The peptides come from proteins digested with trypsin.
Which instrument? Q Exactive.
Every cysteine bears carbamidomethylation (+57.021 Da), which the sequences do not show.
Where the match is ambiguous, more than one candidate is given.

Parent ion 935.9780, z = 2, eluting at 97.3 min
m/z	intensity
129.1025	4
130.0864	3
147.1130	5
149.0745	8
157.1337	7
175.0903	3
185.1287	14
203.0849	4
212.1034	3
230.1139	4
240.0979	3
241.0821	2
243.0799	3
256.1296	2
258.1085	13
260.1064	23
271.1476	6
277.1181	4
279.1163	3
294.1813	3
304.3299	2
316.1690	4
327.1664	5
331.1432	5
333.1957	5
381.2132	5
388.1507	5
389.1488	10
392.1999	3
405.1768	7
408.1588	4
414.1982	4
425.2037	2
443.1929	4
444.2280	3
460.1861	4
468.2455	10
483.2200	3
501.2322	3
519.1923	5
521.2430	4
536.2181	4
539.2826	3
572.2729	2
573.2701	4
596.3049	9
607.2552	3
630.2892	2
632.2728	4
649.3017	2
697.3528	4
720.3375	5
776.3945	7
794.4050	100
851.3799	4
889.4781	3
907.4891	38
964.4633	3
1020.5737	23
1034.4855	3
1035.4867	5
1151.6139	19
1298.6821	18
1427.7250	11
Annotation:
* 147.11 = y1 +K
* 294.18 = y2 +F
* 381.21 = y3 +S
* 468.25 = y4 +S
* 539.28 = y5 +A
* 596.30 = y6 +G
* 697.35 = y7 +T
* 794.41 = y8 +P
* 907.49 = y9 +L
* 1020.57 = y10 +L
* 1151.61 = y11 +M
* 1298.68 = y12 +F
* 1427.73 = y13 +E
* 185.13 = b2 +LA
* 316.17 = b3 +M
* 444.23 = b4 +Q
* 573.27 = b5 +E
* 720.34 = b6 +F
* 851.38 = b7 +M
* 964.46 = b8 +L
* 129.10 = y1-18
* 130.09 = y1-17
* 776.39 = y8-18
* 889.48 = y9-18
* 157.13 = a2
* 175.09 = int AM-28
* 203.08 = int AM
* 212.10 = int TGA-18
* 230.11 = int TGA
* 240.10 = int QE-18
* 256.13 = int PTG
* 258.11 = int QE
* 260.11 = int MQ
* 277.12 = int EF
* 279.12 = int FM
* 327.17 = int PTGA
* 331.14 = int AMQ
* 389.15 = int MQE
* 392.20 = int FML
* 405.18 = int QEF
* 408.16 = int EFM
* 414.20 = int PTGAS
* 460.19 = int AMQE
* 501.23 = int PTGASS
* 521.24 = int EFML
* 536.22 = int MQEF
Candidates: {"LAMQEFMLLPTGASSFK": "99%"}
Modified residues: none
Molecular formula: C85H135N19O24S2
Intensity explained: 86%